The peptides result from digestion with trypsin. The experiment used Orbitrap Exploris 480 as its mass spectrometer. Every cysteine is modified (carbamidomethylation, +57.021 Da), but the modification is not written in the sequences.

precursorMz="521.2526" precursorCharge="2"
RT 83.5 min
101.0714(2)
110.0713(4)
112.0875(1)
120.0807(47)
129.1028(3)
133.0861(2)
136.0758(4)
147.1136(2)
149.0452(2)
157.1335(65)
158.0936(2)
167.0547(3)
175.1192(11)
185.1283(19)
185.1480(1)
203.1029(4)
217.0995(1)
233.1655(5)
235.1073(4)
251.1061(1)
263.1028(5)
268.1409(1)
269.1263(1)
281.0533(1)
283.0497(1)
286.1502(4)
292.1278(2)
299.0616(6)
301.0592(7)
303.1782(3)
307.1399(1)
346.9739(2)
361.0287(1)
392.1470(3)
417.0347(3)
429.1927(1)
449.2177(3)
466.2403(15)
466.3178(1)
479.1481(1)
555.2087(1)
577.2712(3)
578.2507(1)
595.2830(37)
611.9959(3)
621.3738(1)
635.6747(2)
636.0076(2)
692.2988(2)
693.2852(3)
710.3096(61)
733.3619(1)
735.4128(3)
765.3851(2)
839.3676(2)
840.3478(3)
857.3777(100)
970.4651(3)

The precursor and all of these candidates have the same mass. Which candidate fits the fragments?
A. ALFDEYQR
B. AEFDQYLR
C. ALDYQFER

Option A: ALFDEYQR. b and y ions matched to peaks: 9 for A, 2 for B and 5 for C.

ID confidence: 99%
Fragment ions:
m/z 857.38: y6
m/z 157.13: a2
m/z 710.31: y5
m/z 120.08: immonium F
m/z 595.28: y4
m/z 185.13: b2
m/z 466.24: y3
m/z 175.12: y1
m/z 263.10: int. FD
m/z 136.08: immonium Y
m/z 235.11: int. FD-28
m/z 286.15: y2-17
m/z 303.18: y2
m/z 392.15: int. FDE
m/z 840.35: y6-17
m/z 970.47: y7
m/z 577.27: y4-18
m/z 449.22: y3-17
m/z 693.29: y5-17
m/z 158.09: y1-17
m/z 692.30: y5-18
m/z 101.07: immonium Q
m/z 839.37: y6-18
m/z 292.13: int. YQ
m/z 429.19: y6(2+)
m/z 555.21: int. FDEY
m/z 112.09: immonium R-17
m/z 578.25: y4-17